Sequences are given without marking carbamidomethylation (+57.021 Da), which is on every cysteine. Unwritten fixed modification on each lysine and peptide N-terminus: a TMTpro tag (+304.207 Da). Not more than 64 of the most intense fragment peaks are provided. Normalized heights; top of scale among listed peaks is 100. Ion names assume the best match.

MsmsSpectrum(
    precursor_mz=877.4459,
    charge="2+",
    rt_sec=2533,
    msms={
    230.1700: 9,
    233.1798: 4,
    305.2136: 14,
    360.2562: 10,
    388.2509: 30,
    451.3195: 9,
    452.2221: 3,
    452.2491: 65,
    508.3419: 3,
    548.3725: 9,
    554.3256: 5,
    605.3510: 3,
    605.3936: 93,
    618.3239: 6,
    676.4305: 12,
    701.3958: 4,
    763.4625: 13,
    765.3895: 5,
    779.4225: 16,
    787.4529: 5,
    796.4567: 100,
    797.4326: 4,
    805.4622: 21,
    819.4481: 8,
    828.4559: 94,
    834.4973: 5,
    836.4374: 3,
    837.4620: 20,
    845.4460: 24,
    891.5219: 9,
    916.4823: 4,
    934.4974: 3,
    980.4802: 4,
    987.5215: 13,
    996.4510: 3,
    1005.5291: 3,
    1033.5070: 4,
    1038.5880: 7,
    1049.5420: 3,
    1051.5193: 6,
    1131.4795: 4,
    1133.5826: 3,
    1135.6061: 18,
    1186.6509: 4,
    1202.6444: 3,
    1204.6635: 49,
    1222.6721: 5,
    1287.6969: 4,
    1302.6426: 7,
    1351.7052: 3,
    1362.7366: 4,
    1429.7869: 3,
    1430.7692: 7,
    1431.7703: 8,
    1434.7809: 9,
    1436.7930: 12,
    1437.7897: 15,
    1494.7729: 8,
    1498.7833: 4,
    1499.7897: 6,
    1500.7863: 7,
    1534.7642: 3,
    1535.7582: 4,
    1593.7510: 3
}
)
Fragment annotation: 828.46 (parent-H3PO4++), 605.39 (y3), 452.25 (b1), 1204.66 (y10-H3PO4), 845.45 (parent-CH4SO++), 305.21 (tag ion), 763.46 (y5), 676.43 (y4), 451.32 (y1), 891.52 (y7), 1302.64 (y10), 1038.59 (y8), 1051.52 (b8-H3PO4), 618.32 (b3-H3PO4), 834.50 (y6), 765.39 (b4-H3PO4), 980.48 (b7-H3PO4), 1131.48 (b8-H2O), 508.34 (y2)
Best match: M(ox)PS(ph)FGASAPGK
Probability correct: 99%
Other possibilities: none
Elemental formula: C62[13C]14H123N14[15N]4O24PS; Monoisotopic mass: 1752.8767 Da; Mass error: +0.3 ppm; Matched intensity: 50%; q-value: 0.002; Species: Homo sapiens; Observed mass: 1752.877 Da; Residues whose order the peaks leave open: P2-S3

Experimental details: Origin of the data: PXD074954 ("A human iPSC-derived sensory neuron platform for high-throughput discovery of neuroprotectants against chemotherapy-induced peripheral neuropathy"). Species of origin: Homo sapiens. Recorded for this sample: run type: fraction series; extract: Fe-NTA phosphopeptide enrichment; fraction: 13. Protease for the digest: trypsin. Acquired on Orbitrap Ascend with HCD.